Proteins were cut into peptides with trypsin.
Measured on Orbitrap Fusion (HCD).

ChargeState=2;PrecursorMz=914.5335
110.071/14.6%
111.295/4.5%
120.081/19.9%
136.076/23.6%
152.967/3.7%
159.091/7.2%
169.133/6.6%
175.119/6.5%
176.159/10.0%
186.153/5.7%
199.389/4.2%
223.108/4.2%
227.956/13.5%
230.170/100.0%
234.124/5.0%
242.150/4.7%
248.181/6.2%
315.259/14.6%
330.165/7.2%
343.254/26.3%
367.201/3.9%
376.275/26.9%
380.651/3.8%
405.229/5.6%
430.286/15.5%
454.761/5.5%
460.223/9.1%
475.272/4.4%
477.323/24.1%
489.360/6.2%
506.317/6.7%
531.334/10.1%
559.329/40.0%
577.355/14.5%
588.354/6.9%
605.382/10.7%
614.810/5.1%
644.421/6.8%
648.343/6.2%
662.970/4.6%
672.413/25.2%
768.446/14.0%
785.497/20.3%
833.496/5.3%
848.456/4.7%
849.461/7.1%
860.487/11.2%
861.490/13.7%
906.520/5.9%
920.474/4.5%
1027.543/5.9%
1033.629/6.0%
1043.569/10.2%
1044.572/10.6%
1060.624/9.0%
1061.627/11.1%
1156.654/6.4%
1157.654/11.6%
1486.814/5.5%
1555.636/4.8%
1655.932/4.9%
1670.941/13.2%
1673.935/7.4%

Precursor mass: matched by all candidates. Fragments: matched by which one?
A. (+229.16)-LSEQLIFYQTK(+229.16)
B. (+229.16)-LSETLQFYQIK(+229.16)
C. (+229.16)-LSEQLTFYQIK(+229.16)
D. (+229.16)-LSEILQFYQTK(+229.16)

It is D, (+229.16)-LSEILQFYQTK(+229.16). Series b and y, matched ions: 8 for A, 5 for B, 5 for C and 12 for D.

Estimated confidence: 0.99
Fragment assignments: 120.081 = immonium F, 136.076 = immonium Y, 230.170 = cleaved tag, 242.150 = internal-LQ, 315.259 = a1, 330.165 = internal-SEI, 343.254 = b1, 376.275 = y1, 430.286 = b2, 477.323 = y2, 531.334 = a3, 559.329 = b3, 588.354 = y3-NH3, 605.382 = y3, 644.421 = a4, 672.413 = b4, 768.446 = y4, 785.497 = b5, 1043.569 = y6, 1044.572 = y6 isotope, 1060.624 = b7, 1061.627 = b7 isotope, 1156.654 = y7